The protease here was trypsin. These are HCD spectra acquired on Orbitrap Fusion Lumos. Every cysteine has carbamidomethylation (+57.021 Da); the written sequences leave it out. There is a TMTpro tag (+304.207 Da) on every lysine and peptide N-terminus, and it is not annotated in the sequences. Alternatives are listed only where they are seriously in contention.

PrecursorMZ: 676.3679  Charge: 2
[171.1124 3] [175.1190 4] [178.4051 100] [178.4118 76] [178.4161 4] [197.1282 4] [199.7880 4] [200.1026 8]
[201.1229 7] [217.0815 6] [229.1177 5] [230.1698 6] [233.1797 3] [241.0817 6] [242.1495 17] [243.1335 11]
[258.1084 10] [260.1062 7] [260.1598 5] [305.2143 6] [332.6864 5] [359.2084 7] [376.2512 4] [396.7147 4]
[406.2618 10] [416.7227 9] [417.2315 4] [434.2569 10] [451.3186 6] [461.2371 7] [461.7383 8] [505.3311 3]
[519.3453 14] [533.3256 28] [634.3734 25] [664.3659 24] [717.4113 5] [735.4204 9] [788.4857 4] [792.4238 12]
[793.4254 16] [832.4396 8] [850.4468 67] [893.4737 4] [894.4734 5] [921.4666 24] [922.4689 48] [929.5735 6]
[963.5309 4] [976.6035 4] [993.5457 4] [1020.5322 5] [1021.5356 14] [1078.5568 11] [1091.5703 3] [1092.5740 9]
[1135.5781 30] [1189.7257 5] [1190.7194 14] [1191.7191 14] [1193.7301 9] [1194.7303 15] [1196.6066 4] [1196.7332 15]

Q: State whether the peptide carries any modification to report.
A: Negative.

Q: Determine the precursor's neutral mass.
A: Evaluating 2 × (m/z − 1.00728) gives 1350.721 Da.

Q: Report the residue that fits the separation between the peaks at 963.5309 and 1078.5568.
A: The residue mass of aspartate (D) is 115.0269, which matches the gap of 115.0259.

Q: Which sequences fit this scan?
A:
  TLDTDLDGVV	0.99

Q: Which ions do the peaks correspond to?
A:
b1 406.2618
b2 519.3453
b3 634.3734
b4 735.4204
b5 850.4468
b6 963.5309
b7 1078.5568
b8 1135.5781
b4-H2O 717.4113
b5-H2O 832.4396
tag ion 305.2143

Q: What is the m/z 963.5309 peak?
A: The peak at m/z 963.5309 is assigned to b6, which represents the first 6 residues (TLDTDL), charge 1+.

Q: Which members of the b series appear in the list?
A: b1, b2, b3, b4, b5, b6, b7 and b8.